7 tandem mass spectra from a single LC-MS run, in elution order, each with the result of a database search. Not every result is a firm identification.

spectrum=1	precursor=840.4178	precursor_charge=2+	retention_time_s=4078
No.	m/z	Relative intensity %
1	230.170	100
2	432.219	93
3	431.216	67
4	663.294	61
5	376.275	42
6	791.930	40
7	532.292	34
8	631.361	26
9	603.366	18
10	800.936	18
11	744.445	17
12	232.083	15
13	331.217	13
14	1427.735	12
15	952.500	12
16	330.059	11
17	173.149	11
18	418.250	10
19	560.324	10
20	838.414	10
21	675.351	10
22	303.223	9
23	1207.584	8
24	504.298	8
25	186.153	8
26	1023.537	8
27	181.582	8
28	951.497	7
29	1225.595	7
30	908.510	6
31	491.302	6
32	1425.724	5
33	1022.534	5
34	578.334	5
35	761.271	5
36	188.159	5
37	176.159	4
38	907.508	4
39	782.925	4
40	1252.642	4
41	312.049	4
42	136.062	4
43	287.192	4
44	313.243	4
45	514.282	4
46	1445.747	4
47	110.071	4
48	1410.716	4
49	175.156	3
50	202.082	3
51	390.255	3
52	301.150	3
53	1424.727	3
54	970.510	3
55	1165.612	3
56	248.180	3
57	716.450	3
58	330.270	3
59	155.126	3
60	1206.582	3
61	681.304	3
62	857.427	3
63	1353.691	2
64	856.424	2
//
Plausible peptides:
  [TMT6plex]-TSNVLYDS[Phospho]DK[TMT6plex], 99%
Calculated monoisotopic mass: 1678.8221 Da
Matched intensity: 42%
Cleavages seen: 9 of 9
Assignments: cleaved tag = 230.170; internal-SNV = 301.150; a(1) = 303.223; b(1) = 331.217; y(1) = 376.275; a(2) = 390.255; b(2) = 418.250; y(2) = 491.302; a(3) = 504.298; b(3)-H2O = 514.282; b(3) = 532.292; y(3)-H3PO4 = 560.324; a(4) = 603.366; b(4) = 631.361; y(4)-H3PO4 = 675.351; a(5) = 716.450; b(5) = 744.445; y(5)-H3PO4 = 838.414; b(6) = 907.508; y(6)-H3PO4 = 951.497; b(7) = 1022.534; b(9)-H3PO4 = 1206.582

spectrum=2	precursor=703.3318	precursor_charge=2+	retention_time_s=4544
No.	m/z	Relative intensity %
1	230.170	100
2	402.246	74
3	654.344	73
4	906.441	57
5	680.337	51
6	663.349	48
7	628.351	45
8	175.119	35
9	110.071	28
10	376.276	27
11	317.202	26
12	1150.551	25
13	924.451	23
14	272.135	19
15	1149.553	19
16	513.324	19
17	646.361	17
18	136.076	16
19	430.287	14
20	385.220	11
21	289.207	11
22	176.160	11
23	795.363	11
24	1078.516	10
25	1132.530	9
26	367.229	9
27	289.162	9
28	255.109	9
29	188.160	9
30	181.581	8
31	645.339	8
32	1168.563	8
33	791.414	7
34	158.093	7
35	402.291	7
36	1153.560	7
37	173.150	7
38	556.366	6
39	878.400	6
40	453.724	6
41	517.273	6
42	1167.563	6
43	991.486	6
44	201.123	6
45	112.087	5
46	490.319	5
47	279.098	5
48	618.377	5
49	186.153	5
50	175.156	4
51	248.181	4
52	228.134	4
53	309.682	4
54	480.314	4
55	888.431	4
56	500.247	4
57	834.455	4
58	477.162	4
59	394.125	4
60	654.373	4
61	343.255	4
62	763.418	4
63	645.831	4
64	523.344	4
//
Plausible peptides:
  [TMT6plex]-SLT[Phospho]DYDINR, 99%
Calculated monoisotopic mass: 1404.6489 Da
Matched intensity: 63%
Cleavages seen: 8 of 8
Assignments: R-NH3 immonium = 112.087; Y immonium = 136.076; y(1)-NH3 = 158.093; y(1) = 175.119; internal-IN = 228.134; cleaved tag = 230.170; y(2)-NH3 = 272.135; internal-DY = 279.098; y(2) = 289.162; a(1) = 289.207; b(1) = 317.202; y(3)-NH3 = 385.220; internal-DYD = 394.125; y(3) = 402.246; a(2) = 402.291; b(2) = 430.287; y(4)-NH3 = 500.247; b(3)-H3PO4 = 513.324; y(4) = 517.273; b(4)-H3PO4 = 628.351; precursor-H3PO4²⁺ = 654.344; y(5) = 680.337; b(5)-H3PO4 = 791.414; y(6) = 795.363; y(7)-H3PO4 = 878.400; b(6)-H3PO4 = 906.441; y(8)-H3PO4 = 991.486

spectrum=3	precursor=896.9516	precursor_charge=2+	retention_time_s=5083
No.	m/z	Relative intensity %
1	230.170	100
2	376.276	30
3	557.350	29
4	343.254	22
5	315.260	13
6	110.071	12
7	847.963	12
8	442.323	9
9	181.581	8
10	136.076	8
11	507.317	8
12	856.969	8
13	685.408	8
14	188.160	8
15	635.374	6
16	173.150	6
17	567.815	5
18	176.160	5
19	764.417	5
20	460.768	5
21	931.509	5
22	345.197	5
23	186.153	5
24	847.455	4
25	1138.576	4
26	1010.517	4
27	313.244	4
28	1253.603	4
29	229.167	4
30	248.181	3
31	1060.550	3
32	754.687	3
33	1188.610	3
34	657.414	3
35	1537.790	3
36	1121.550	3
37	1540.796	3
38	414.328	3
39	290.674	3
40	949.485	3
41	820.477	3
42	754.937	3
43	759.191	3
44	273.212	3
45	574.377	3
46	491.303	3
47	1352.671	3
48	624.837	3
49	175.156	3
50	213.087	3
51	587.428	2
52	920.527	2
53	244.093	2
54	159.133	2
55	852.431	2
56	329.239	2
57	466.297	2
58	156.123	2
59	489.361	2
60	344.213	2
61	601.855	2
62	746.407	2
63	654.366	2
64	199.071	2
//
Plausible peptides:
  [TMT6plex]-LVDQYT[Phospho]EQMK[TMT6plex], 99%
Calculated monoisotopic mass: 1791.8884 Da
Matched intensity: 67%
Cleavages seen: 8 of 9
Assignments: Y immonium = 136.076; cleaved tag = 230.170; internal-DQ = 244.093; a(1) = 315.260; b(1) = 343.254; y(1) = 376.276; a(2) = 414.328; b(2) = 442.323; y(2) = 507.317; b(3) = 557.350; y(3) = 635.374; a(4) = 657.414; b(4) = 685.408; y(4)-H2O = 746.407; y(4) = 764.417; y(5)-H3PO4 = 847.455; precursor-H3PO4²⁺ = 847.963; b(6)-H3PO4 = 931.509; y(6)-H3PO4 = 1010.517; b(7)-H3PO4 = 1060.550; y(7)-H3PO4 = 1138.576; b(8)-H3PO4 = 1188.610; y(8)-H3PO4 = 1253.603; y(9)-H3PO4 = 1352.671

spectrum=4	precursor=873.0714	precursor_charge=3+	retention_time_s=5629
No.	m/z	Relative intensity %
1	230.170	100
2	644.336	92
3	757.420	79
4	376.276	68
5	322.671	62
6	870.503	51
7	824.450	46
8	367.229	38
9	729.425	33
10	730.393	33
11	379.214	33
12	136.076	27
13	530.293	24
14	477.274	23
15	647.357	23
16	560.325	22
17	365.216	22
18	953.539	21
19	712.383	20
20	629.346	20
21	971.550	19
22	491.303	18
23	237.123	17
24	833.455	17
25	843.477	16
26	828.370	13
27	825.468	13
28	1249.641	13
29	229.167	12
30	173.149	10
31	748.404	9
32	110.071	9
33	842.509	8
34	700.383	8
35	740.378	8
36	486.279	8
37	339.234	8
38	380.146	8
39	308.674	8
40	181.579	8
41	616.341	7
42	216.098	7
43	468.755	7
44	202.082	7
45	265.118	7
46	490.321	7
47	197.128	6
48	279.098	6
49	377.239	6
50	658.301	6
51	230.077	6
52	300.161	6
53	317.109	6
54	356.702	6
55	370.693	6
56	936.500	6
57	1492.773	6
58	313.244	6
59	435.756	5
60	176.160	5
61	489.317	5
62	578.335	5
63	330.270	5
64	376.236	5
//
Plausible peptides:
  [TMT6plex]-HYNIITYDNS[Phospho]QITSS[Phospho]DK[TMT6plex], 45%
  [TMT6plex]-HYNIITYDNSQIT[Phospho]SS[Phospho]DK[TMT6plex], 30%
  [TMT6plex]-HYNIITYDNSQIT[Phospho]S[Phospho]SDK[TMT6plex], 10%
  [TMT6plex]-HYNIITYDNS[Phospho]QITS[Phospho]SDK[TMT6plex], 10%
Assignments for the first candidate: H immonium = 110.071; Y immonium = 136.076; internal-DN-CO = 202.082; internal-DN = 230.077; cleaved tag = 230.170; internal-TY-CO = 237.123; internal-TY = 265.118; internal-YD = 279.098; b(3)²⁺ = 322.671; a(1) = 339.234; b(1) = 367.229; y(1) = 376.276; b(4)²⁺ = 379.214; internal-TYD = 380.146; b(5)²⁺ = 435.756; b(6)-H2O²⁺ = 477.274; b(6)²⁺ = 486.279; y(2) = 491.303; b(2) = 530.293; y(3)-H3PO4 = 560.325; a(3) = 616.341; b(3) = 644.336; y(4)-H3PO4 = 647.357; y(3) = 658.301; a(4) = 729.425; y(5)-H3PO4 = 748.404; b(4) = 757.420; y(5)-H2O = 828.370; a(5) = 842.509; b(5) = 870.503; b(6)-H2O = 953.539; b(6) = 971.550; b(8) = 1249.641

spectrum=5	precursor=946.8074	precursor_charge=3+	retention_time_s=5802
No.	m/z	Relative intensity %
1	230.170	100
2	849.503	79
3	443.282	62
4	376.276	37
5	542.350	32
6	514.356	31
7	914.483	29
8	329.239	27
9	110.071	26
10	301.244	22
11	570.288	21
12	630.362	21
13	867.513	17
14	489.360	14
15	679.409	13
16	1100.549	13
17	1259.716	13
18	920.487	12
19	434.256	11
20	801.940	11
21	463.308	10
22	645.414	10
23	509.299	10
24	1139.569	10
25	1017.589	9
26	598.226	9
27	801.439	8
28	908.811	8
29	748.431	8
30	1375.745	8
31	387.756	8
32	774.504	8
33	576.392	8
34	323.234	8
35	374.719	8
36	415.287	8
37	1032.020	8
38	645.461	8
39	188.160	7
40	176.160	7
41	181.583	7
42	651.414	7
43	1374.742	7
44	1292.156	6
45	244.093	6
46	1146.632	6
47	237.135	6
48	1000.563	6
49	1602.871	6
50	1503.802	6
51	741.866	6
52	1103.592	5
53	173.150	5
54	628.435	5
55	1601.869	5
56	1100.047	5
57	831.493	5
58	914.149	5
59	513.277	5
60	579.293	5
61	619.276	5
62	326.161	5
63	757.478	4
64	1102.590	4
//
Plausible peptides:
  [TMT6plex]-VNVHS[Phospho]FEDVQDLENEERLK[TMT6plex], 99%
Calculated monoisotopic mass: 2837.4002 Da
Matched intensity: 68%
Cleavages seen: 13 of 18
Assignments: H immonium = 110.071; cleaved tag = 230.170; internal-VH = 237.135; internal-QD = 244.093; a(1) = 301.244; y(3)²⁺ = 323.234; b(1) = 329.239; b(5)-H3PO4²⁺ = 374.719; y(1) = 376.276; y(4)²⁺ = 387.756; a(2) = 415.287; b(2) = 443.282; y(2) = 489.360; y(6)²⁺ = 509.299; a(3) = 514.356; b(3) = 542.350; b(8)-H3PO4²⁺ = 570.288; b(8)²⁺ = 619.276; y(3)-NH3 = 628.435; y(8)²⁺ = 630.362; y(3) = 645.461; a(4) = 651.414; b(4) = 679.409; b(5)-H3PO4 = 748.431; y(4)-NH3 = 757.478; y(4) = 774.504; y(11)²⁺ = 801.439; y(11)²⁺ iso1 = 801.940; precursor-H3PO4³⁺ = 914.149; y(6)-NH3 = 1000.563; y(6) = 1017.589; y(16)-H3PO4²⁺ = 1100.047; b(8)-H3PO4 = 1139.569; y(7) = 1146.632; y(8) = 1259.716; y(9) = 1374.742; y(9) iso1 = 1375.745; y(11) = 1601.869; y(11) iso1 = 1602.871

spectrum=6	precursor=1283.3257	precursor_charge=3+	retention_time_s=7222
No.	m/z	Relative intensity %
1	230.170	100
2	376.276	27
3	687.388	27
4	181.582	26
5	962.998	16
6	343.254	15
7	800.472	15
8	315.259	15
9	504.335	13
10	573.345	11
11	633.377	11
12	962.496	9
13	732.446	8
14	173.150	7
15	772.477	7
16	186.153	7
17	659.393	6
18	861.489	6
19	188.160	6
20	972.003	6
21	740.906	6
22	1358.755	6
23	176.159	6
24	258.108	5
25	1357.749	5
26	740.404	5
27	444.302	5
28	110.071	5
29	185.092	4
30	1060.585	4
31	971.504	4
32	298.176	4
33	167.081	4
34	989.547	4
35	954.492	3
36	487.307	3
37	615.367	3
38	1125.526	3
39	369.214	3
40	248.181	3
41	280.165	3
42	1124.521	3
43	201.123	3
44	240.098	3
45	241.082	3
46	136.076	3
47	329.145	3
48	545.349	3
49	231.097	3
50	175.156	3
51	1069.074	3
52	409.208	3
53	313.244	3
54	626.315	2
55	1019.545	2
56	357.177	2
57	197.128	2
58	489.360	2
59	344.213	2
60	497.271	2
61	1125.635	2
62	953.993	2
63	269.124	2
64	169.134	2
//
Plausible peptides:
  [TMT6plex]-ITENIPVERES[Phospho]VTEDIVQEPSLAQEVEQK[TMT6plex], 95%
Calculated monoisotopic mass: 3846.9546 Da
Matched intensity: 78%
Cleavages seen: 14 of 28
Assignments: internal-PS-H2O = 167.081; internal-PV-CO = 169.134; internal-PS = 185.092; internal-PV = 197.128; internal-VT = 201.123; cleaved tag = 230.170; internal-TE = 231.097; internal-QE-H2O = 240.098; internal-QE = 258.108; internal-PSL-H2O = 280.165; internal-PSL = 298.176; a(1) = 315.259; internal-AQE = 329.145; b(1) = 343.254; internal-ENI = 357.177; internal-PSLA = 369.214; y(1) = 376.276; b(2) = 444.302; y(2)-NH3 = 487.307; internal-PSLAQ = 497.271; y(2) = 504.335; a(3) = 545.349; b(3) = 573.345; y(3)-H2O = 615.367; internal-PSLAQE = 626.315; y(3) = 633.377; a(4) = 659.393; b(4) = 687.388; y(4) = 732.446; b(11)-H3PO4²⁺ = 740.404; b(11)-H3PO4²⁺ iso1 = 740.906; a(5) = 772.477; b(5) = 800.472; y(5) = 861.489; b(15)-H3PO4²⁺ = 962.496; y(15)-NH3²⁺ = 962.998; y(6) = 989.547; y(7) = 1060.585; b(8) = 1125.635; y(10) = 1357.749; y(10) iso1 = 1358.755

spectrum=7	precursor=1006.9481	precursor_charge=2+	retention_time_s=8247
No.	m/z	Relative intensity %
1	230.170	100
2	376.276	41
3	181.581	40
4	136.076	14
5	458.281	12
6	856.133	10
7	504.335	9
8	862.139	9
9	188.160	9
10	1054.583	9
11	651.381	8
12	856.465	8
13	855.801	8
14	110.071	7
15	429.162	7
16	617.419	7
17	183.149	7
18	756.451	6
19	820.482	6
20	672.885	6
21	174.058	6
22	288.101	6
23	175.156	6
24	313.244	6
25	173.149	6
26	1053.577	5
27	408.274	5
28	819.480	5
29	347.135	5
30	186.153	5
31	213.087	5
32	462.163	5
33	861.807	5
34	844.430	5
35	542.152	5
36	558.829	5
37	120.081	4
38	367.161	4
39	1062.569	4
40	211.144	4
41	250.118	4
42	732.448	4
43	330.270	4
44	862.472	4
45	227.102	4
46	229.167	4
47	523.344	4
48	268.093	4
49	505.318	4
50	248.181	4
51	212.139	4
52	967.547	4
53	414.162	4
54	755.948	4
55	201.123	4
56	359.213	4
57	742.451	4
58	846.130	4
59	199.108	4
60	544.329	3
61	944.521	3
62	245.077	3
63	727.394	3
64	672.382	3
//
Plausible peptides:
  [Acetyl]-MNYS[Phospho]NDISFSDIQK[TMT6plex], 60%
  [Acetyl]-MNY[Phospho]SNDISFSDIQK[TMT6plex], 30%
  [Acetyl]-MNYSNDIS[Phospho]FSDIQK[TMT6plex], 5%
Assignments for the first candidate: F immonium = 120.081; Y immonium = 136.076; b(1) = 174.058; cleaved tag = 230.170; b(2) = 288.101; y(1) = 376.276; y(2) = 504.335; y(3) = 617.419; y(4) = 732.448; y(5) = 819.480; y(7) = 1053.577

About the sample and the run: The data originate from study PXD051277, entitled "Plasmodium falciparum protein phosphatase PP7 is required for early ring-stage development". The specimen is from Plasmodium falciparum 3D7. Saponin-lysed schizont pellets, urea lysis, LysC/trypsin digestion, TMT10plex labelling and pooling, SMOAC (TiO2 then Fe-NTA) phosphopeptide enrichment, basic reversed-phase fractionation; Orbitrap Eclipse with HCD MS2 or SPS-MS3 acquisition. Sample conditions: strain: 3D7 DiCre PP7-HA:loxP; material: schizonts (saponin-lysed parasite pellet); medium: RPMI 1640 with Albumax II in human erythrocytes; extract: SMOAC phosphopeptide enrichment, basic reversed-phase fractionation; tmt channels: vehicle (DMSO) vs rapamycin-induced PP7 disruption, 5 each; fraction: fraction 4. Cleaved with trypsin. For these measurements the instrument was Orbitrap Eclipse and fragmentation was done by HCD.